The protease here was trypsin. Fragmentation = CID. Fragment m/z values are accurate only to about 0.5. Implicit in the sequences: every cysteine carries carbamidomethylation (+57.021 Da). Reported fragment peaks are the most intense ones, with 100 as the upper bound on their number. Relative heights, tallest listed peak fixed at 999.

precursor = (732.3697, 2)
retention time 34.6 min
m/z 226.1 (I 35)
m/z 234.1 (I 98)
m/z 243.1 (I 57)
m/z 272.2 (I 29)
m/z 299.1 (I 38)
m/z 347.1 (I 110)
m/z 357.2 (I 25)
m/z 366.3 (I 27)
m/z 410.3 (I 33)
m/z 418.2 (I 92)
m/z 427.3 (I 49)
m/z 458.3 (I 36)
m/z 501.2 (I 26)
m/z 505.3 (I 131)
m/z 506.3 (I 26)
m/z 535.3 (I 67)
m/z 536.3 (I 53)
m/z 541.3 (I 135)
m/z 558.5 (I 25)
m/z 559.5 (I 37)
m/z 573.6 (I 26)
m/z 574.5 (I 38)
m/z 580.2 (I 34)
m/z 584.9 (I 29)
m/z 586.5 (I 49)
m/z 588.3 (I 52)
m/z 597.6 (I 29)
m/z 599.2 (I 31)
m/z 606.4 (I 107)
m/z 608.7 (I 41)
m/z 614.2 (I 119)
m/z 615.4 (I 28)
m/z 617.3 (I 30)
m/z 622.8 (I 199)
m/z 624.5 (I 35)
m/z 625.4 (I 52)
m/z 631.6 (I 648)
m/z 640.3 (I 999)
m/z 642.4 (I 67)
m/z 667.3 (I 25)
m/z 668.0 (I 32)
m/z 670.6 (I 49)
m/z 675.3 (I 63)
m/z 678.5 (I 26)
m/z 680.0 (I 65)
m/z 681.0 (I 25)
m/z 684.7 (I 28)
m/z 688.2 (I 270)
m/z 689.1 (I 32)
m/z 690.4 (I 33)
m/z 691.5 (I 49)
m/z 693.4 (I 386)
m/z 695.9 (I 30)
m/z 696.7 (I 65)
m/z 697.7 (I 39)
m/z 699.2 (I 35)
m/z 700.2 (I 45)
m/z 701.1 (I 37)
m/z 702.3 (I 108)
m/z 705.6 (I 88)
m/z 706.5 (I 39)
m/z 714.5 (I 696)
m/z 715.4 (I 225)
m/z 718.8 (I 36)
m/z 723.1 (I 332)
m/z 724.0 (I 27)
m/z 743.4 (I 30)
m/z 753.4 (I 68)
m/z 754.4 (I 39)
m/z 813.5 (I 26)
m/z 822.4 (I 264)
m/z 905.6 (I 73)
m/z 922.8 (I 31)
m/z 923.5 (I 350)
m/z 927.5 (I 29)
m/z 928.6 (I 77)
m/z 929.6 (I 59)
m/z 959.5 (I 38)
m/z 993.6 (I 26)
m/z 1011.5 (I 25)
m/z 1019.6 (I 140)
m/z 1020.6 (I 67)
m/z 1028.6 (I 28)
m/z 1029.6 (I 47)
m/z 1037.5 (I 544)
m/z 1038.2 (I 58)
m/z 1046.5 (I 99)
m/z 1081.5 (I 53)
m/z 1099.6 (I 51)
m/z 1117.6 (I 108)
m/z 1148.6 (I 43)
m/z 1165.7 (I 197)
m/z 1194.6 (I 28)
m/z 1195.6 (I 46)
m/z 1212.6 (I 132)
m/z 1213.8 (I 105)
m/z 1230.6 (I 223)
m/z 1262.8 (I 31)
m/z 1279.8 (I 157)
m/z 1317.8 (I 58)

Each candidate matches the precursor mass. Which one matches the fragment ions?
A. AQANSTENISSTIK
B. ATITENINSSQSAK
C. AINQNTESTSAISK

Best fit: C
Ion matches (b and y): 7 for A, 3 for B and 22 for C.

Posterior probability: 99%
Explained peaks: [(234.1, "y(2)+"), (347.1, "y(7)++ or y(3)+"), (410.3, "b(4)-NH3+"), (418.2, "y(4)+"), (427.3, "b(4)+"), (505.3, "y(5)+"), (506.3, "y(5)+ iso1"), (541.3, "b(5)+"), (606.4, "y(6)+"), (625.4, "b(6)-NH3+"), (631.6, "y(12)-H2O++"), (640.3, "y(12)++"), (642.4, "b(6)+"), (693.4, "y(7)+"), (723.1, "parent-H2O++"), (743.4, "a(7)+"), (753.4, "b(7)-H2O+"), (822.4, "y(8)+"), (905.6, "y(9)-H2O+"), (923.5, "y(9)+"), (959.5, "b(9)+"), (1019.6, "y(10)-H2O+"), (1020.6, "y(10)-H2O+ iso1"), (1028.6, "b(10)-H2O+"), (1029.6, "b(10)-NH3+"), (1037.5, "y(10)+"), (1046.5, "b(10)+"), (1099.6, "b(11)-H2O+"), (1117.6, "b(11)+"), (1148.6, "y(11)-NH3+"), (1165.7, "y(11)+"), (1212.6, "b(12)-H2O+"), (1213.8, "b(12)-H2O+ iso1"), (1230.6, "b(12)+"), (1279.8, "y(12)+"), (1317.8, "b(13)+")]